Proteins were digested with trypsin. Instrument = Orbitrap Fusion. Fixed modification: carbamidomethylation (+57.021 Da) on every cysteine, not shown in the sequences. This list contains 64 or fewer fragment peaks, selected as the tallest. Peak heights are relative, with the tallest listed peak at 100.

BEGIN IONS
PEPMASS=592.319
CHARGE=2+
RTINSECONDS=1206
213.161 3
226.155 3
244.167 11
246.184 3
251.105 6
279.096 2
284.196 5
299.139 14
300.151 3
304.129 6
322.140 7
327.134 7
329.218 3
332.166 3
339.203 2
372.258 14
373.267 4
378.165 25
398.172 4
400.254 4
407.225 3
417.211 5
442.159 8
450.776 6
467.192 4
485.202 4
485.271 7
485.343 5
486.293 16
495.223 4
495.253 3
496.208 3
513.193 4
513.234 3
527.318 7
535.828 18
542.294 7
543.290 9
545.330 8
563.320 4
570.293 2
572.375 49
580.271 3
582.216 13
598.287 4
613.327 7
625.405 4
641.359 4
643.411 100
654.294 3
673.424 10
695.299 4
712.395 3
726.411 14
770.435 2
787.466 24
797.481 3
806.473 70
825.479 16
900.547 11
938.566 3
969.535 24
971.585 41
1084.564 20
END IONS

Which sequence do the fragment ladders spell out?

The uncharged mass of the precursor at m/z 592.319 (2+) is 1182.623 Da.

y series, read from the C-terminus, starting from water plus a proton (19.018):
y2 244.167: +225.149 = a gap (could be K + P, in either order)
y3 372.258: +128.091 = K
y4 485.343: +113.085 = L/I
y5 572.375: +87.032 = S
y6 643.411: +71.036 = A
y7 806.473: +163.062 = Y
y8 969.535: +163.062 = Y
y9 1084.564: +115.029 = D
MH+ exceeds the last y ion by 99.07, corresponding to V

These steps get as far as VDYYASLK{225.149}, leaving the gaps open. Mass does not tell L from I, so L stands for either.

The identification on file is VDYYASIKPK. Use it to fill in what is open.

PK accounts for the 225.149 gap (calc. 225.148).
Total: 1182.628 Da calculated, 1182.623 Da from the precursor.

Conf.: very strong
Peak annotations:
m/z 244.17: y(2) +PK
m/z 372.26: y(3) +K
m/z 485.34: y(4) +I
m/z 572.38: y(5) +S
m/z 643.41: y(6) +A
m/z 806.47: y(7) +Y
m/z 969.54: y(8) +Y
m/z 485.27: y(8)++
m/z 1084.56: y(9) +D
m/z 378.17: b(3) +VDY
m/z 226.16: y(2)-H2O
m/z 625.41: y(6)-H2O
m/z 279.10: int DY
m/z 299.14: int YY-CO
m/z 304.13: int YAS-H2O
m/z 322.14: int YAS
m/z 327.13: int YY
m/z 329.22: int SIK
m/z 398.17: int YYA
m/z 400.25: int ASIK
m/z 442.16: int DYY
m/z 485.20: int YYAS
m/z 513.19: int DYYA